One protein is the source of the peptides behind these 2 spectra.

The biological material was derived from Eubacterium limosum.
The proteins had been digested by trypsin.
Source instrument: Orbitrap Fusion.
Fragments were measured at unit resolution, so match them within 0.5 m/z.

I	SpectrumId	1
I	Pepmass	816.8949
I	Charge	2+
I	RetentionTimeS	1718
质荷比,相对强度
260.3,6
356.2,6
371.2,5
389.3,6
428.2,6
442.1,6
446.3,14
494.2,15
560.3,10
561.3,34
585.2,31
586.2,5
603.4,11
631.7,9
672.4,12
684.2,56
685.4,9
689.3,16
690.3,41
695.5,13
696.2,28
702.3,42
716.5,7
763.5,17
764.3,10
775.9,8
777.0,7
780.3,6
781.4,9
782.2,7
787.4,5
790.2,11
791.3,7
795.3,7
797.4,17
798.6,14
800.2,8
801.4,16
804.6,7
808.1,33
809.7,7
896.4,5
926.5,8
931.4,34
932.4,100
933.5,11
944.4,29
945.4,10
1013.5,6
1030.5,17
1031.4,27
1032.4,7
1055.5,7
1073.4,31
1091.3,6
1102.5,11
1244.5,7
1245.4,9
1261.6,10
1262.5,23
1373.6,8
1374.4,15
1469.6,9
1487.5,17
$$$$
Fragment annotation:
m/z 684.2: b6-H2O
m/z 702.3: b6
m/z 931.4: y8
m/z 808.1: parent-H2O++
m/z 585.2: b5-H2O
m/z 1073.4: b9
m/z 944.4: b8
m/z 1030.5: y9
m/z 797.4: b7-H2O
m/z 689.3: y6
m/z 801.4: y7-NH3
m/z 446.3: y4
m/z 672.4: y6-NH3
m/z 603.4: b5
m/z 560.3: y5
m/z 1261.6: y11
m/z 945.4: b8 isotope
m/z 685.4: b6-H2O isotope
m/z 1469.6: b13-NH3
m/z 1373.6: b12
m/z 926.5: b8-H2O
m/z 800.2: y7-H2O
m/z 1055.5: b9-H2O
m/z 1013.5: y9-NH3
m/z 389.3: y3
m/z 260.3: y2
m/z 428.2: y4-H2O
m/z 787.4: a7
m/z 371.2: y3-H2O
Best match: EIEC[Carbamidomethyl]AVLEENGEIK
Estimated confidence: 99%

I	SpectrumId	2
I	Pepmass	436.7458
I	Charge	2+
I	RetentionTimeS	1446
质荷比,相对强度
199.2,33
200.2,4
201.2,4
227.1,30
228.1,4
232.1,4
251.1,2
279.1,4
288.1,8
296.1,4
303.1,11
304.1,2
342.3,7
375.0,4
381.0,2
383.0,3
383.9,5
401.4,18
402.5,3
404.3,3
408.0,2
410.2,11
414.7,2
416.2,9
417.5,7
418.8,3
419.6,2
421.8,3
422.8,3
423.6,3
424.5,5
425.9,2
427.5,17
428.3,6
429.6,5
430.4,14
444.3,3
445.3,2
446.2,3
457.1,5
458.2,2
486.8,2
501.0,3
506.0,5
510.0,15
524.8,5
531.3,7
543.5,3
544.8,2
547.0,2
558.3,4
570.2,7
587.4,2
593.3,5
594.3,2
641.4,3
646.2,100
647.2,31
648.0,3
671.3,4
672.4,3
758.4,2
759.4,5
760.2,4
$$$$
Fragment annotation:
m/z 646.2: y6
m/z 199.2: a2
m/z 647.2: y6 isotope
m/z 227.1: b2
m/z 427.5: parent-H2O++
m/z 303.1: y3
m/z 416.2: y4
m/z 342.3: b3
m/z 531.3: y5
m/z 759.4: y7
m/z 232.1: y2
m/z 641.4: b6
Best match: IIDDIAGR
Estimated confidence: 99%

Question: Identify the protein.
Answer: D-alanine--D-alanine ligase (ddl, A0A6N2Z8H5).

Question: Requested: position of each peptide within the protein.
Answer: IIDDIAGR (322-329), EIECAVLEENGEIK (379-392).

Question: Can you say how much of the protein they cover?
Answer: Residues covered: 22; residues in the protein: 510; coverage: 4%.